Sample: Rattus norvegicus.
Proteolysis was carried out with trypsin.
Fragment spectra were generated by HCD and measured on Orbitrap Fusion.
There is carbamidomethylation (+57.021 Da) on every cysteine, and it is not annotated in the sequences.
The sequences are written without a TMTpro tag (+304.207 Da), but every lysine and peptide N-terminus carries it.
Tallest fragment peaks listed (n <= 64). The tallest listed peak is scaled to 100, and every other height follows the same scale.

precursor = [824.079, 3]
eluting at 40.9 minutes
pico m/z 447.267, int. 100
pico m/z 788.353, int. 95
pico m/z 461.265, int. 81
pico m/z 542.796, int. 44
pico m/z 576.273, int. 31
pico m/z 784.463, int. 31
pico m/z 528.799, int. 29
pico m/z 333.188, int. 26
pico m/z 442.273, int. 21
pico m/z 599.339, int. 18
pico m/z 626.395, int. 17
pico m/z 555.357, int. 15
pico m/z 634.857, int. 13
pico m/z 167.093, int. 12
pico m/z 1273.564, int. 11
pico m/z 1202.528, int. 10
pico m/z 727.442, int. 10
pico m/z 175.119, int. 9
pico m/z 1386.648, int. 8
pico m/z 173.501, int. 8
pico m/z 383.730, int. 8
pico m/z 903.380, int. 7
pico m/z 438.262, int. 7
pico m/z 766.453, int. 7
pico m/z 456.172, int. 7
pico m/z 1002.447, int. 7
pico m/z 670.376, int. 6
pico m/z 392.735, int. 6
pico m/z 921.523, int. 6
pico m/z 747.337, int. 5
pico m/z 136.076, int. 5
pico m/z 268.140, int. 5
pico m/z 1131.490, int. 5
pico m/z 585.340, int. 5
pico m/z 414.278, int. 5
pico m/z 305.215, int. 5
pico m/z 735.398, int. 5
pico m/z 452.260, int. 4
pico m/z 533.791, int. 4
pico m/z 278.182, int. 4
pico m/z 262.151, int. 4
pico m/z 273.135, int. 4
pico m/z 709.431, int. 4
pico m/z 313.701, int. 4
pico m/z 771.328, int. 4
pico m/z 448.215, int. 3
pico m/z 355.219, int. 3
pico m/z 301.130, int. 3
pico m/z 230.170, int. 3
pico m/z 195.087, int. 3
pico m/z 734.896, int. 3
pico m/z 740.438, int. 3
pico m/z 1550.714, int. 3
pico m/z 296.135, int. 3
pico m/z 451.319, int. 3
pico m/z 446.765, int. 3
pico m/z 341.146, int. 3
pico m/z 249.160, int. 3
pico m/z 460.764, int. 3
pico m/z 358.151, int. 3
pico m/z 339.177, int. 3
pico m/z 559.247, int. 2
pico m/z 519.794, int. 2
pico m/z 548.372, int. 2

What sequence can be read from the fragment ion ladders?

The neutral mass calculated from the precursor m/z 824.079 and charge 3+ is 2469.215 Da.

y series, read from the C-terminus, starting from water plus a proton (19.018):
y1 175.119: +156.101 = R
y2 262.151: +87.032 = S
y3 333.188: +71.037 = A
y4 448.215: +115.027 = D
y5 576.273: +128.058 = Q
y7 788.353: +212.080 = possibly D + P
y8 903.380: +115.027 = D
y9 1002.447: +99.067 = V
y10 1131.490: +129.043 = E
y11 1202.528: +71.038 = A
y12 1273.564: +71.036 = A
y13 1386.648: +113.084 = L/I
Final y -> MH+: 1083.57 = residues not identified by this step

For the b series, read from the N-terminus and start from a proton (1.007):
b1 442.273: +441.266 = H with the terminal +304.21
b2 555.357: +113.084 = L/I
b3 626.395: +71.038 = A
b4 727.442: +101.047 = T
b5 784.463: +57.021 = G
b6 921.523: +137.060 = H

b 921.523 plus y 1386.648 differs from the neutral mass plus two protons by 163.06 = Y

What the steps support is HLATGHYLAAEVD(212.080 Da)QDASR; they leave the rest open. Mass does not tell L from I, so L stands for either.

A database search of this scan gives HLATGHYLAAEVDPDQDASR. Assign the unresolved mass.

Gap 212.080 -> PD (212.080)
The whole peptide comes to 2469.221 Da, against 2469.215 measured.

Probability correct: 0.99
Matched peaks: 788.353 is y7, 461.265 is b6(2+), 542.796 is b7(2+), 576.273 is y5, 784.463 is b5, 333.188 is y3, 442.273 is b1, 599.339 is b8(2+), 626.395 is b3, 555.357 is b2, 634.857 is b9(2+), 167.093 is internal GH-CO, 1273.564 is y12, 1202.528 is y11, 727.442 is b4, 175.119 is y1, 1386.648 is y13, 383.730 is b5-H2O(2+), 903.380 is y8, 766.453 is b5-H2O, 456.172 is internal DPDQ, 1002.447 is y9, 670.376 is b10(2+), 392.735 is b5(2+), 921.523 is b6, 136.076 is Y immonium, 1131.490 is y10, 414.278 is a1, 305.215 is whole tag, 735.398 is b11(2+)+i, 452.260 is b6-H2O(2+), 533.791 is b7-H2O(2+), 278.182 is b2(2+), 262.151 is y2, 273.135 is internal HY-CO, 709.431 is b4-H2O, 313.701 is b3(2+), 771.328 is y7-NH3, 448.215 is y4, 355.219 is b4-H2O(2+), 301.130 is internal HY, 195.087 is internal GH, 734.896 is b11(2+), 296.135 is internal TGH, 341.146 is internal PDQ, 358.151 is internal GHY, 559.247 is y5-NH3